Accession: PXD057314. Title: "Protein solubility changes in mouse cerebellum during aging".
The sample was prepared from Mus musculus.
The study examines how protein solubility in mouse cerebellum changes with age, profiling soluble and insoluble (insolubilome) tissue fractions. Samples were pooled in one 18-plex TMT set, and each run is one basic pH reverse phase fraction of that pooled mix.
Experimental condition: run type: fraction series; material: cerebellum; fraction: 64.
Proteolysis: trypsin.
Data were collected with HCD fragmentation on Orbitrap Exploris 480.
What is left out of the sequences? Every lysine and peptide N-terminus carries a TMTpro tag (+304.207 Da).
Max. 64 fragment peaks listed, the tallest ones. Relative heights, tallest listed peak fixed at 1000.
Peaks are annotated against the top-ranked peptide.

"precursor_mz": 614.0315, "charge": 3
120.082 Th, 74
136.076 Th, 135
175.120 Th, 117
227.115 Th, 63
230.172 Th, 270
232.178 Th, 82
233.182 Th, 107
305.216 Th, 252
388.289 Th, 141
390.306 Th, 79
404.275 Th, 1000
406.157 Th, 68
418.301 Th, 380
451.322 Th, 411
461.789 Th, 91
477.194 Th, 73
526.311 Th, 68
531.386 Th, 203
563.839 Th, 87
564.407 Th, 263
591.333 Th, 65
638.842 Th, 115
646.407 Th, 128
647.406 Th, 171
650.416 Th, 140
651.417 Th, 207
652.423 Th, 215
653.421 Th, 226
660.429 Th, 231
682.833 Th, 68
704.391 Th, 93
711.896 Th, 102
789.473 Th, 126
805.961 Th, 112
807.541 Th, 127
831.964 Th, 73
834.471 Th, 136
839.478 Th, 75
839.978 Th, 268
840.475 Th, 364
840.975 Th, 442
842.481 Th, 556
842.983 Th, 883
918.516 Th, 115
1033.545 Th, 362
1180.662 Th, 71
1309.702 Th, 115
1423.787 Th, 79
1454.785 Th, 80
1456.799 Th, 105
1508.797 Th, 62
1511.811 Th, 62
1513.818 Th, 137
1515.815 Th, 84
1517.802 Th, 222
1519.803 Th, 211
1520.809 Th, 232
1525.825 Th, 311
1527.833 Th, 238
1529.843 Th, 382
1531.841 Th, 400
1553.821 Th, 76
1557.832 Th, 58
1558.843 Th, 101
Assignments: 451.32 is y1 | 564.41 is y2 | 807.54 is y4 | 404.28 is y4(2+) | 461.79 is y5(2+) | 526.31 is y6(2+) | 1180.66 is y7 | 1309.70 is y8 | 711.90 is y9(2+) | 418.30 is b1 | 531.39 is b2 | 660.43 is b3 | 789.47 is b4 | 918.52 is b5 | 1033.55 is b6 | 638.84 is b8(2+) | 390.31 is a1 | 305.22 is intact tag
Proposed peptide: LLEEEDSRLK (prob. 99%)
Mods: only the fixed ones
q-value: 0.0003
Source protein: Coiled-coil domain-containing protein 124 (Ccdc124, Q9D8X2)
Protein's organism: Mus musculus
Neutral mass: 1839.073 Da